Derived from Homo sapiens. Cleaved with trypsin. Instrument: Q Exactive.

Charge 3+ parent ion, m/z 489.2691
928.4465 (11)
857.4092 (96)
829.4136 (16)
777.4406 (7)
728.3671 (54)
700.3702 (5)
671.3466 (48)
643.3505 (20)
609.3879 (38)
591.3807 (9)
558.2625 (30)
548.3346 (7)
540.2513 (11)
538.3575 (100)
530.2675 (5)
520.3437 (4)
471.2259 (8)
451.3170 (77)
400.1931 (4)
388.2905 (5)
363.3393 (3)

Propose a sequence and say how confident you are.
NREASLGEASK(+304.21) (prob. 99%)

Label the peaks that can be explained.
b3 at 400.1931, y1 at 451.3170, b4 at 471.2259, y2-H2O at 520.3437, a5 at 530.2675, b5-H2O at 540.2513, b5 at 558.2625, y3-H2O at 591.3807, y3 at 609.3879, a6 at 643.3505, b6 at 671.3466, a7 at 700.3702, b7 at 728.3671, y5-H2O at 777.4406, a8 at 829.4136, b8 at 857.4092, b9 at 928.4465

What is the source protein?
Spectrin beta chain, non-erythrocytic 1 (SPTBN1, Q01082), residues 1053 to 1063.

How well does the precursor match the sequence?
From the calculated m/z, 489.2692, an error of -0.2 ppm follows.